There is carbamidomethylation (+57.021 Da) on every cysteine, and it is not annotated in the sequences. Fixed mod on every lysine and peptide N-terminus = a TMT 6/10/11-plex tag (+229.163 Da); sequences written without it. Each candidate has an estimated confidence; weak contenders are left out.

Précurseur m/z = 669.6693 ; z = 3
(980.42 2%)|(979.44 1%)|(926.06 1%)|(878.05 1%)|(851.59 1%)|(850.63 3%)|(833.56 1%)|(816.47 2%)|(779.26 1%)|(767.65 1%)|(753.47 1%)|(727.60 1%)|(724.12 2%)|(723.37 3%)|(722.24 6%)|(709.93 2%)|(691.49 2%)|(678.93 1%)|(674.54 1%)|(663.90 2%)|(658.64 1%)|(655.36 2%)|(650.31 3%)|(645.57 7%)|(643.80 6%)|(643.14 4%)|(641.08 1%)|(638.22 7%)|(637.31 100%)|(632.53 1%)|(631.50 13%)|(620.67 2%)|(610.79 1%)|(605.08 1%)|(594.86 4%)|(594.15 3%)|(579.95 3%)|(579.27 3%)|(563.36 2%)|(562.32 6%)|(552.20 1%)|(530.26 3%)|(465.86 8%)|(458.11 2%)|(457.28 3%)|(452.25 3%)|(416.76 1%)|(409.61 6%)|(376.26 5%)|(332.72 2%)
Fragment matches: 376.26 [y1+], 562.32 [y2+], 722.24 [y3+], 850.63 [y4+], 457.28 [b2+], 579.27 [b8++], 409.61 [b6-H3PO4++], 465.86 [b7-H3PO4++], 530.26 [b8-H3PO4++], 637.31 [prec-H3PO4+++], 563.36 [y2+ iso1], 851.59 [y4+ iso1]
Interpretation: VQPHGS[+79.9663]LEQCWK (firm)
Elemental formula: C80[13C]8H138N21[15N]2O26PS
Explained intensity: 61%
Bonds covered: 5 of 11
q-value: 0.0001
Protein: Histamine H3 receptor (Hrh3, P58406)

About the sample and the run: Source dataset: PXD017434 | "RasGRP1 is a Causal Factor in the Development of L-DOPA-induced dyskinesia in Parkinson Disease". The sample originates from Mus musculus. Striatum lysed in RIPA, acetone precipitated, reduced/alkylated, trypsin digested, TMT labelled and pooled; phosphopeptides enriched with Fe-NTA; nanoLC on PepMap C18 (240 min gradient), Orbitrap Fusion SPS-MS3. Sample conditions: material: striatum; treatment: L-DOPA; extract: phosphopeptide enrichment (Fe-NTA). The protease used was trypsin. The measurements used Orbitrap Fusion as the mass spectrometer and CID for fragmentation. Low-resolution MS/MS; allow 0.5 m/z on fragment masses.